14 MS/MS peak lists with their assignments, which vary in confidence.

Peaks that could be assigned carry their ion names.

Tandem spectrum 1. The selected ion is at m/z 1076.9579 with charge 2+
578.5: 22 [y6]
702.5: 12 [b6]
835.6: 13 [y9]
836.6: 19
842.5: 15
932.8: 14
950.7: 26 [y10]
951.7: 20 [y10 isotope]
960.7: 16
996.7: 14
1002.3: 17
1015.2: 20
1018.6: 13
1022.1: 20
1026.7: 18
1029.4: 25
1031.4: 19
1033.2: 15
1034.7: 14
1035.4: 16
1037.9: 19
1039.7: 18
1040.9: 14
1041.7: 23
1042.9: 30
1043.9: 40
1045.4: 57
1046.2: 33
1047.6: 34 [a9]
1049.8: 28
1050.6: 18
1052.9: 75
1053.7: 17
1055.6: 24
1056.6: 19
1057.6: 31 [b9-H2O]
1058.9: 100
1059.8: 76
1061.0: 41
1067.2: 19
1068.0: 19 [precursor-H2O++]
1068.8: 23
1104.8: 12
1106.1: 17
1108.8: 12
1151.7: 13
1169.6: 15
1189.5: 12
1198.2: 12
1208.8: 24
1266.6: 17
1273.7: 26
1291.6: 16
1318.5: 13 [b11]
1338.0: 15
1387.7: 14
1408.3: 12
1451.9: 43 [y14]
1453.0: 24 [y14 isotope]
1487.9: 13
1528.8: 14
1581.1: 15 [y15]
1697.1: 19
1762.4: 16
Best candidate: ESQIDEDEEQDDAATAGTTK
Certainty: fairly high
Also possible: nothing close
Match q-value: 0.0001

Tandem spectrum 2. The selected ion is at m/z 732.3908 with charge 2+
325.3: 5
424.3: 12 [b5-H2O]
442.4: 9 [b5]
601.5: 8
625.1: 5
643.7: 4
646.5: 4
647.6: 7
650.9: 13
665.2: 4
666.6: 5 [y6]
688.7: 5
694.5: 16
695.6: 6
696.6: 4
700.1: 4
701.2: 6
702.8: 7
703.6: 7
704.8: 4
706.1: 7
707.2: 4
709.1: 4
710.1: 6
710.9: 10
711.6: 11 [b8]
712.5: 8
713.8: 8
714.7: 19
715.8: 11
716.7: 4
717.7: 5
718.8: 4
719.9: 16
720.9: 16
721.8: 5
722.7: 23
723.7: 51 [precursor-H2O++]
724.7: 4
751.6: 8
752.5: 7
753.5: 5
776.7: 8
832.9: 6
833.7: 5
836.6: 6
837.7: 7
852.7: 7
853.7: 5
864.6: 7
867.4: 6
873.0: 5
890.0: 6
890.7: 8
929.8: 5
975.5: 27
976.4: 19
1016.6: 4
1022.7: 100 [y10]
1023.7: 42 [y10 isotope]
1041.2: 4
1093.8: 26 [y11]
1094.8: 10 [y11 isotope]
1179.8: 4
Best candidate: VATVAPGDSVFTATK
Certainty: fairly high
Also possible: nothing close
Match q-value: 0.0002

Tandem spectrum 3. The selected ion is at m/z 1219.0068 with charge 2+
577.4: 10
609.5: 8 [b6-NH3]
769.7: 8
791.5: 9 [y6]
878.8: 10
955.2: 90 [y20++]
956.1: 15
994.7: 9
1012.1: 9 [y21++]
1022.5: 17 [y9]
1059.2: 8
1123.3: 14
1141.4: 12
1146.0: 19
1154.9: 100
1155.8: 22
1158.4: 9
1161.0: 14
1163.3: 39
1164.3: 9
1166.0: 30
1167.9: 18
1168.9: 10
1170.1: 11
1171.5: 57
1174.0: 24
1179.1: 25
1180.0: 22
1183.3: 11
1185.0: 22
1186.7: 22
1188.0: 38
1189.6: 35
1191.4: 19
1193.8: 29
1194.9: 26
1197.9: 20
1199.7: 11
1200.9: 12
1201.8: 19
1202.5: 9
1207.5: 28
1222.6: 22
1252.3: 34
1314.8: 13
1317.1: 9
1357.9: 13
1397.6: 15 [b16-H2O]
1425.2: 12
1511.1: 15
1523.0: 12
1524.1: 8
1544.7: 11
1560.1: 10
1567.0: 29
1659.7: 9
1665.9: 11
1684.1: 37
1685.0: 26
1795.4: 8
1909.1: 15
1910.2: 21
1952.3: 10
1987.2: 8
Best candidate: VGEENPGASSGGGDSNSGSTQEEER
Certainty: fairly high
Also possible: nothing close
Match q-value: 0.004

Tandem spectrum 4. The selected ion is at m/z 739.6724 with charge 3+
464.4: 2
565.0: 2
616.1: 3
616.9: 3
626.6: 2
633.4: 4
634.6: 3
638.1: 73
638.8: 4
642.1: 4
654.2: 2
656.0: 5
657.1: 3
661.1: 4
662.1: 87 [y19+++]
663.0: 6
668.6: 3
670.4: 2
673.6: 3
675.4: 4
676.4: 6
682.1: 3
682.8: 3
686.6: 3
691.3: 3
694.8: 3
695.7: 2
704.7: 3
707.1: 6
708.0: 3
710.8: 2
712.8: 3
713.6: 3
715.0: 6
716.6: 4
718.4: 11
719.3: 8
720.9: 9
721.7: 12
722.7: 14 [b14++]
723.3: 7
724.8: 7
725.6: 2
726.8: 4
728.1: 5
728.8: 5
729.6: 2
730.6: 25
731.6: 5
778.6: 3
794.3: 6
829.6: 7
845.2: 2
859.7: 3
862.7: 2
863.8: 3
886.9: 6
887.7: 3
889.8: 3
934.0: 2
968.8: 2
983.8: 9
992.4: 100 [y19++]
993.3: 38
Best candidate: SM(+15.99)PNNAM(+15.99)TPHVSGSTLDAQAR
Certainty: medium
Also possible: nothing close

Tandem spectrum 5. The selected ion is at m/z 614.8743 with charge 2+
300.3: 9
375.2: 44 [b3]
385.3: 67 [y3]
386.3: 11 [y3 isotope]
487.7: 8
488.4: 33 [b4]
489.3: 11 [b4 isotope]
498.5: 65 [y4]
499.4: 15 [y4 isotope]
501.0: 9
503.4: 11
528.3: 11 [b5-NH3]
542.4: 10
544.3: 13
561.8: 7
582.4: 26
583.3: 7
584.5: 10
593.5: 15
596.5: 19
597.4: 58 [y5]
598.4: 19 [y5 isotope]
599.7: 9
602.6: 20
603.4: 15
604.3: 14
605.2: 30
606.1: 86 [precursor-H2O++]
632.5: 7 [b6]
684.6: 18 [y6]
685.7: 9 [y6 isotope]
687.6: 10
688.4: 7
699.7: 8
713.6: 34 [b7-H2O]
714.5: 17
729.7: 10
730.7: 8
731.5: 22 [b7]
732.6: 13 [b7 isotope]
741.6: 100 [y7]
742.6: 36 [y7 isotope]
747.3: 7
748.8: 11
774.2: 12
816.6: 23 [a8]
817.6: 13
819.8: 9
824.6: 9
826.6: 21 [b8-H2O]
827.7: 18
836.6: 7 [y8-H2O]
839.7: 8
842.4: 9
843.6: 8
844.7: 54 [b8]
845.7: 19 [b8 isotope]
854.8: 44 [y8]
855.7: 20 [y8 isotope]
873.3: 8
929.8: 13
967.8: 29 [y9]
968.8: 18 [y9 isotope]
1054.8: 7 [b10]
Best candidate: NFLLGSVIPLR
Certainty: high
Also possible: nothing close
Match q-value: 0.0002

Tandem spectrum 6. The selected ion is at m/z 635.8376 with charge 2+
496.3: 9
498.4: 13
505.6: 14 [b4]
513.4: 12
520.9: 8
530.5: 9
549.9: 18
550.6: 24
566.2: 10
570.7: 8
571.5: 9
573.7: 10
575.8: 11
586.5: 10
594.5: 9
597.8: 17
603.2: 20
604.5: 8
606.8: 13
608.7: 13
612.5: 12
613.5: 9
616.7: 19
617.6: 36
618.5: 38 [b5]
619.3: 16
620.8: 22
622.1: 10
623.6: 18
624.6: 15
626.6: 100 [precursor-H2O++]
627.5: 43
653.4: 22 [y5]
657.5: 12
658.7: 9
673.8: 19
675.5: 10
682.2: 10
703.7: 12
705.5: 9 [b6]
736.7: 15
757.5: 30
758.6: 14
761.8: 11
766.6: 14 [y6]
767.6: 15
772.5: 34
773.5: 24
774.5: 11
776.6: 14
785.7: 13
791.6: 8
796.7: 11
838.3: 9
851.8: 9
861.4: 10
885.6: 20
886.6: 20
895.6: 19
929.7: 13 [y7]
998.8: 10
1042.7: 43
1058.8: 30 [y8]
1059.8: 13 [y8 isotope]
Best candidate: LVEYLSYEVR
Certainty: fairly high
Also possible: nothing close
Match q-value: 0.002

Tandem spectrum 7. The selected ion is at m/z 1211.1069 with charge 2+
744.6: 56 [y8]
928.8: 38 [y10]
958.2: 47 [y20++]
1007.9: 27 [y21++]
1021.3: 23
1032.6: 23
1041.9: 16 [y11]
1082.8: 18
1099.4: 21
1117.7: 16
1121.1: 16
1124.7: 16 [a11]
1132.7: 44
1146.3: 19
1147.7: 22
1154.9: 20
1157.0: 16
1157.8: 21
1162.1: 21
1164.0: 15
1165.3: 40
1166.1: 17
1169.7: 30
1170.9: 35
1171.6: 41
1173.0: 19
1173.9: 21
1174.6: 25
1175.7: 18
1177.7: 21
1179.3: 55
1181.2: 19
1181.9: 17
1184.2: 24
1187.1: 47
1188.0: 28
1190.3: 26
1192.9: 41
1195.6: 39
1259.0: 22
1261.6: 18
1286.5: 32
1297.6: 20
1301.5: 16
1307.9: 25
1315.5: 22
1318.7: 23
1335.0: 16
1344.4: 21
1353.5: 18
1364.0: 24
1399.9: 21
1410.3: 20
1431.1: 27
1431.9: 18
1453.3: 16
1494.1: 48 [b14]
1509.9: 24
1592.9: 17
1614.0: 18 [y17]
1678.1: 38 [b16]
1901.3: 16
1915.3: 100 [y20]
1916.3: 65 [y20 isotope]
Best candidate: M(+15.99)PYVPGFESAGEVIAIGPGVTDAK
Certainty: fairly high
Also possible: nothing close
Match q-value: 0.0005

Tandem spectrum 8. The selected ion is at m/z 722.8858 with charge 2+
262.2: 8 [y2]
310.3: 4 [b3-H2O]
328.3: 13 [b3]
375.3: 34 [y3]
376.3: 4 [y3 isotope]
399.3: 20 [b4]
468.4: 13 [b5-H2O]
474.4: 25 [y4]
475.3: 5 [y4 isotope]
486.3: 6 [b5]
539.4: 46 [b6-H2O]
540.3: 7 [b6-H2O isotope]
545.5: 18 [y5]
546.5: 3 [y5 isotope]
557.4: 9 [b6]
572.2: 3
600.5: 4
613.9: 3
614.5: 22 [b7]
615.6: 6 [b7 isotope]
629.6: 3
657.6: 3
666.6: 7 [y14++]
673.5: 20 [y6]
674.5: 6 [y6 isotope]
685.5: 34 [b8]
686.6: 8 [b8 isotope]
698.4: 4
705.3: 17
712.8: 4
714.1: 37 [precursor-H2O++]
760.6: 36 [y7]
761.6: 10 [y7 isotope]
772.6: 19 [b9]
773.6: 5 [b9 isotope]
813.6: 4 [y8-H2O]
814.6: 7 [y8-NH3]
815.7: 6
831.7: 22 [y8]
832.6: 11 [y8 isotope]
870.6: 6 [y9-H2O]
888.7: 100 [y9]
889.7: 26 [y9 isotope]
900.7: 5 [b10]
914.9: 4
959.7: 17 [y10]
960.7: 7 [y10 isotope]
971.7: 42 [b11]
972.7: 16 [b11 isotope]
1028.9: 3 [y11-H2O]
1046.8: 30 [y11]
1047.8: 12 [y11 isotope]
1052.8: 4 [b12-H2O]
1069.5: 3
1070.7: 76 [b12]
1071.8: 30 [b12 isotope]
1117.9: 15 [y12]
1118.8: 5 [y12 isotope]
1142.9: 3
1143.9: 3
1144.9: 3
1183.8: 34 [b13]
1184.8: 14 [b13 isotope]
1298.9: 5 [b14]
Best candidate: (+42.01)-ATIASAGASQAVLDK
Certainty: high
Also possible: nothing close
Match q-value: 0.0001

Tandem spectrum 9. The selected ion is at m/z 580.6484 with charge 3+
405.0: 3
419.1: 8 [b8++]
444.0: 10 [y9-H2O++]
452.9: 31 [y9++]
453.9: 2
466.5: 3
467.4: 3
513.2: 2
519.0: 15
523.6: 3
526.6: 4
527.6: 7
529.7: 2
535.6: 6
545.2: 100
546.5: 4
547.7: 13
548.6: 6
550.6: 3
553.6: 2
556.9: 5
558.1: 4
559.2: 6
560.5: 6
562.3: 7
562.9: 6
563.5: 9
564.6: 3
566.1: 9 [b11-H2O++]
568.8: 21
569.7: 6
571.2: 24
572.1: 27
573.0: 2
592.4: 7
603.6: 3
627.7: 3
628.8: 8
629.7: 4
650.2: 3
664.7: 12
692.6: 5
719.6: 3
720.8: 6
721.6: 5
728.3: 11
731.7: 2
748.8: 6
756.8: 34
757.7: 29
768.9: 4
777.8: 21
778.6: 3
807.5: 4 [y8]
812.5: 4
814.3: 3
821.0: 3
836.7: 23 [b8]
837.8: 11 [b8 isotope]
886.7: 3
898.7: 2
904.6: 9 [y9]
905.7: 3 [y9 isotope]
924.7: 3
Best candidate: ILSKPSPLPSQGSGESR
Certainty: high
Also possible: nothing close
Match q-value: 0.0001

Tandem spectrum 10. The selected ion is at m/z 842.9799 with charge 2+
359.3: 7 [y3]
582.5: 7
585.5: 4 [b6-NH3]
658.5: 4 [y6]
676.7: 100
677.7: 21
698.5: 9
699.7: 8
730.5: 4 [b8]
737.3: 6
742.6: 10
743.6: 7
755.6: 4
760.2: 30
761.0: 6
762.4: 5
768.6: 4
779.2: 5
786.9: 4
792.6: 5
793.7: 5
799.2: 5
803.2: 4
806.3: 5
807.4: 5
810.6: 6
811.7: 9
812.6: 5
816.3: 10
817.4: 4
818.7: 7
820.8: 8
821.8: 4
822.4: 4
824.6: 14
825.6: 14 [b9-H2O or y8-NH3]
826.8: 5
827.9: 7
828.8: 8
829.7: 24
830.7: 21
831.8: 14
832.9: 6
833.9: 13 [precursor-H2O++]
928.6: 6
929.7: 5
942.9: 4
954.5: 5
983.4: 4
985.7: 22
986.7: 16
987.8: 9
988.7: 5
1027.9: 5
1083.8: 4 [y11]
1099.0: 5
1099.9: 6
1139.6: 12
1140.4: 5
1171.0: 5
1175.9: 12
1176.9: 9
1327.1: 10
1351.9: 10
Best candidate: KVVSSTGALALAEVPDK
Certainty: fairly high
Also possible: nothing close
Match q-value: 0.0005

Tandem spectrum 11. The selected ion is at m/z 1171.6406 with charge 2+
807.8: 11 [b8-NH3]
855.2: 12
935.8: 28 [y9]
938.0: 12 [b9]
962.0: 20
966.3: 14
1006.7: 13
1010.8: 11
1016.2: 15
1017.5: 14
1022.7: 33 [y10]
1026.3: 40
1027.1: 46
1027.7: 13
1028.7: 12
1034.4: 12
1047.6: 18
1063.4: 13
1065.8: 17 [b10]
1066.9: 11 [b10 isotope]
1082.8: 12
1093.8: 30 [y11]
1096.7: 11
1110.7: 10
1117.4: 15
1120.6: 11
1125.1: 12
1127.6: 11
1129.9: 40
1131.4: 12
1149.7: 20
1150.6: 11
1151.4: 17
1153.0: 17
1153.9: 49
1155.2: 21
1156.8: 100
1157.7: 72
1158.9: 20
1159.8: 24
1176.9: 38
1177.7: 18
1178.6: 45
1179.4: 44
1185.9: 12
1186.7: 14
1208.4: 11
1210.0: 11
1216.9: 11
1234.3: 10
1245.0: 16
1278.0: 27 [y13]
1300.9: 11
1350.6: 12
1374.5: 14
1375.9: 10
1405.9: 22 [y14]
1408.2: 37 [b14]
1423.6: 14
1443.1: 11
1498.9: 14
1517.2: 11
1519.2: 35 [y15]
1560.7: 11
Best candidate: QAQALLQALQLAASGTDISSLSR
Certainty: fairly high
Also possible: nothing close
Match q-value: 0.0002

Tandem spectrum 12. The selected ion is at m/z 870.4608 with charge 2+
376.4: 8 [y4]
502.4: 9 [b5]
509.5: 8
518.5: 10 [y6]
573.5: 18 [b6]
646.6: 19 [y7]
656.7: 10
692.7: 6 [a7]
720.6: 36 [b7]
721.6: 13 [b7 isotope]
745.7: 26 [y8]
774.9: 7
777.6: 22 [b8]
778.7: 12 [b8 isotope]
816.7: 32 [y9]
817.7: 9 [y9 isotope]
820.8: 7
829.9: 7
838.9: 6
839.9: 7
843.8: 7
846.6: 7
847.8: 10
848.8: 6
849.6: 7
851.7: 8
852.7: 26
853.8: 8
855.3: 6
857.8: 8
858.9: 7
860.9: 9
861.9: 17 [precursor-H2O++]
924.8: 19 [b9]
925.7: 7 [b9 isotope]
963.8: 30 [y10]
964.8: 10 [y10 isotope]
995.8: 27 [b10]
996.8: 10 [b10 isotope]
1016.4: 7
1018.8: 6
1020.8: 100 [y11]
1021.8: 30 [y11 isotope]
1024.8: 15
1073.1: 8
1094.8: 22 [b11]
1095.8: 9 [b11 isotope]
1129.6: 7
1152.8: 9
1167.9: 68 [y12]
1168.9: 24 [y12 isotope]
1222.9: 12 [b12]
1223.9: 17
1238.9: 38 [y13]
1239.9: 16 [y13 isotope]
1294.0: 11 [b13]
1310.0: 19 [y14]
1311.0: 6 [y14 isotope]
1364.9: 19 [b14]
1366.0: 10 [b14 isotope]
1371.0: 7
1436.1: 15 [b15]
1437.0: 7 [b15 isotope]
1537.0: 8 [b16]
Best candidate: LAM(+15.99)VAAFGFAVQAAATGK
Certainty: high
Also possible: nothing close
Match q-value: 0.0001

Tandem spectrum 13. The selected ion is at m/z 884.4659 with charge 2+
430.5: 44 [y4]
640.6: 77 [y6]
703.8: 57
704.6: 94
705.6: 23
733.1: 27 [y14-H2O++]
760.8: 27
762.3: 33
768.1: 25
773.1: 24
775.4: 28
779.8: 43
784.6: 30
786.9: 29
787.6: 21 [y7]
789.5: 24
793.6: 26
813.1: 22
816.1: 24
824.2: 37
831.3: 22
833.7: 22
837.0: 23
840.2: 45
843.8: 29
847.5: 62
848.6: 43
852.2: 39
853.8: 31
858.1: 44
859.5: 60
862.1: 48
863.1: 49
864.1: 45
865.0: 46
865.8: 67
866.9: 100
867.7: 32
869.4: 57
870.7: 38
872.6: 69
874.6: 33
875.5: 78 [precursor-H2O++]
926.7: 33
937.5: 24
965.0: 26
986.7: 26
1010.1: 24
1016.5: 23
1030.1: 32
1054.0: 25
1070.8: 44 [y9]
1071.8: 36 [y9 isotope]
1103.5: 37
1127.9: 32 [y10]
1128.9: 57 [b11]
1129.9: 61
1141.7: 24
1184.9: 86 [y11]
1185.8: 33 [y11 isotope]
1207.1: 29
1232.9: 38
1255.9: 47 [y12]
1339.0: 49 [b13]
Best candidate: DAVNLAGGPWFPLPTGR
Certainty: fairly high
Also possible: nothing close
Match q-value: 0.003

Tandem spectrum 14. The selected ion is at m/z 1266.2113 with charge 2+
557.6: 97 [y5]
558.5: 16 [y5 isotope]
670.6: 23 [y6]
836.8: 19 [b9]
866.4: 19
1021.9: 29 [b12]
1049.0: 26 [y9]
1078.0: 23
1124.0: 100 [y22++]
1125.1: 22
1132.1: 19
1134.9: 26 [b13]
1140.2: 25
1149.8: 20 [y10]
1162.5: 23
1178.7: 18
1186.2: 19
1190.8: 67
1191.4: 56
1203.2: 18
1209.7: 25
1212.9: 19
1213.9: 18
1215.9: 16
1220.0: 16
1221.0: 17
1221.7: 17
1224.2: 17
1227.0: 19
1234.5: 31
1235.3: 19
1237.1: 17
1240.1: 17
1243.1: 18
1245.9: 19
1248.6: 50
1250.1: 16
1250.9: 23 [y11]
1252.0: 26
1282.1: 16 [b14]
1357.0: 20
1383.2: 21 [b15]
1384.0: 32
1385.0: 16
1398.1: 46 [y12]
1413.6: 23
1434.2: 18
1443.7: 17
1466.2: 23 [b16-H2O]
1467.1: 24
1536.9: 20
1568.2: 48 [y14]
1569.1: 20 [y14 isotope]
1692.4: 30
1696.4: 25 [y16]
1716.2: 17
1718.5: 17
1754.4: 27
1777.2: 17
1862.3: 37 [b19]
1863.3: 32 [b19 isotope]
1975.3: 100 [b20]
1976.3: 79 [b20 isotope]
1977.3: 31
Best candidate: (+42.01)-GSVPGVAILGAGIFTTSQYLPILSK
Certainty: fairly high
Also possible: nothing close
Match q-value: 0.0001

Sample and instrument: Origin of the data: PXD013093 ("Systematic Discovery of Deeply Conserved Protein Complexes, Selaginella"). Sample organism: Selaginella moellendorffii. Native extract in Tris/NaCl/NP40 buffer; SEC or triple-column ion exchange (PolyWax, PolyWax, PolyCAT) HPLC fractionation; SP3 or ultrafiltration buffer exchange, reduction/alkylation, trypsin digest, C18 desalting; 75 min data-dependent LC-MS/MS on Orbitrap Fusion/Lumos. Digestion was done with trypsin. Mass spectrometer used: Orbitrap Fusion Lumos. Fragment tolerance: 0.5 m/z.